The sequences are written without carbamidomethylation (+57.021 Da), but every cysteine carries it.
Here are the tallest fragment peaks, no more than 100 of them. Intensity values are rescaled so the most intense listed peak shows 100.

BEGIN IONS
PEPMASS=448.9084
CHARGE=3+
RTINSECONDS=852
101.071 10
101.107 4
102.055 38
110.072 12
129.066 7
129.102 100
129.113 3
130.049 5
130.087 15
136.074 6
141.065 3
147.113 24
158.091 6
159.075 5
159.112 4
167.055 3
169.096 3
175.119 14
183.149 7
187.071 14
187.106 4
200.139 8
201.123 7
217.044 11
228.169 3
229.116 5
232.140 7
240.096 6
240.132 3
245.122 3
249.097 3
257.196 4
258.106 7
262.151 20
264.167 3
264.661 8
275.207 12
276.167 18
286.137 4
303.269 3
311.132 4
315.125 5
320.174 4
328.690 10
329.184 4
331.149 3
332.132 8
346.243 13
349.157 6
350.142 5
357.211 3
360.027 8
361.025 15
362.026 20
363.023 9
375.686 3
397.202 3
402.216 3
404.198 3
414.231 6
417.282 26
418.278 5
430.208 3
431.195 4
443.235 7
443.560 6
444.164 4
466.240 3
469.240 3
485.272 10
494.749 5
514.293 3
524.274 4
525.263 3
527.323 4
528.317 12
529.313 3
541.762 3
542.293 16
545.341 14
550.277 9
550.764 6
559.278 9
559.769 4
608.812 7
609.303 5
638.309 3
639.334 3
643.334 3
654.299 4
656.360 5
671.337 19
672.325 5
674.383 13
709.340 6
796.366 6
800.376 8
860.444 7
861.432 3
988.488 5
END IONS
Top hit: KVEGAGEEQAAKK
Confidence in the match: very strong
Other contenders: nothing close
Modified residues: none
Monoisotopic mass: 1343.7045 Da
Precursor error: -0.8 ppm
Matched intensity: 55%
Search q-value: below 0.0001
Source protein: Neurofilament light polypeptide (NEFL, P07196)
Position in protein: 529-541
Neutral mass: 1343.703 Da
Residues the ladder does not order: none
Labelled peaks: 147.113 y1, 275.207 y2, 346.243 y3, 417.282 y4, 545.341 y5, 674.383 y6, 402.216 y7²⁺, 860.444 y8, 466.240 y9²⁺, 494.749 y10²⁺, 559.278 y11²⁺, 608.812 y12²⁺, 228.169 b2, 357.211 b3, 414.231 b4, 485.272 b5, 542.293 b6, 671.337 b7, 800.376 b8, 129.102 y1-H2O, 130.087 y1-NH3, 257.196 y2-H2O, 528.317 y5-NH3, 264.661 y5-NH3²⁺, 328.690 y6-H2O²⁺, 329.184 y6-NH3²⁺, 550.277 y11-H2O²⁺, 550.764 y11-NH3²⁺, 397.202 b4-NH3, 525.263 b6-NH3, 654.299 b7-NH3, 101.107 a1, 443.235 prec-NH3³⁺, 240.096 int EGA-H2O, 258.106 int EGA, 286.137 int VEG, 101.071 immonium Q, 102.055 immonium E

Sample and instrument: Organism of origin: Homo sapiens. Tissue lysed in 5% SDS, S-Trap digestion with trypsin, nanoUPLC C18 (T3 HSS) 150 min gradient, Q Exactive HFX, data-dependent acquisition Top20. Experimental condition: material: brain tissue; clinical group: idiopathic Parkinson's disease. The digest was prepared with trypsin. The peptide ions were fragmented by HCD.